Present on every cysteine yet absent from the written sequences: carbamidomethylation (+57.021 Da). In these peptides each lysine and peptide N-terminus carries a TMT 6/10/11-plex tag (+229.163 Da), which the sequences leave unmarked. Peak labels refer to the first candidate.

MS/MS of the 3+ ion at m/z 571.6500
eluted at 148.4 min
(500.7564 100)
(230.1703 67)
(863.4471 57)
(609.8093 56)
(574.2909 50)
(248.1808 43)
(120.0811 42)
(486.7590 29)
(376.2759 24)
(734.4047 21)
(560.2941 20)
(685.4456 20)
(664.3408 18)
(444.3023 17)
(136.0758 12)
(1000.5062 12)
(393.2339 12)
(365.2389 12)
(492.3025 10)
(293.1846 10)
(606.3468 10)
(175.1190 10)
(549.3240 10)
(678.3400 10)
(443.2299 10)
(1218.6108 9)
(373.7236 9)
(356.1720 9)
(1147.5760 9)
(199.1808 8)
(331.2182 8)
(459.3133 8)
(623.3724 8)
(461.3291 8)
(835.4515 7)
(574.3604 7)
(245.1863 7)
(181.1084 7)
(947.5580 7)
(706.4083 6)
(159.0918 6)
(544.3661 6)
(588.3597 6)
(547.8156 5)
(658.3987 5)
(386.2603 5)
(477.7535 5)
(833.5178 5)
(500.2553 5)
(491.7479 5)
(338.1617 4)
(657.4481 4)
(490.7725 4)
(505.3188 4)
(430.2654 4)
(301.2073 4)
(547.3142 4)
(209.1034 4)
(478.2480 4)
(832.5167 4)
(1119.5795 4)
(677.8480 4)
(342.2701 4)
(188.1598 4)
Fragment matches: 245.19 (y2 +LI) | 393.23 (b1 +Y) | 492.30 (b2 +V) | 549.32 (b3 +G) | 606.35 (b4 +G) | 734.40 (b5 +Q) | 863.45 (b6 +E) | 1000.51 (b7 +H) | 500.76 (b7++) | 1147.58 (b8 +F) | 574.29 (b8++) | 1218.61 (b9 +A) | 609.81 (b9++) | 678.34 (b10++ +H) | 491.75 (b7-H2O++) | 365.24 (a1) | 706.41 (a5) | 835.45 (a6) | 1119.58 (a8) | 181.11 (internal-AH-CO) | 209.10 (internal-AH) | 356.17 (internal-HFA) | 120.08 (Imm-F) | 136.08 (Imm-Y) | 230.17 (whole tag)
Candidate: YVGGQEHFAHLLI 99%
Monoisotopic mass: 1711.9249 Da
Backbone bonds with an ion: 11 of 12
Protein's organism: Homo sapiens
Stretches of unproven order: none

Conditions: Origin (species): Homo sapiens. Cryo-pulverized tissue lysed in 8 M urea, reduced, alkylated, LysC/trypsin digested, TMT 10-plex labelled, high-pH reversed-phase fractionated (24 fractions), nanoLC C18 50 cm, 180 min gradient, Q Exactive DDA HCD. Sample conditions: material: lung tissue; clinical group: never-smoker lung adenocarcinoma without EGFR or ALK alteration; extract: tryptic peptides, high-pH reversed-phase fraction, global proteome; fraction: 1. The proteins had been digested by trypsin. Fragment spectra were generated by HCD and measured on Q Exactive.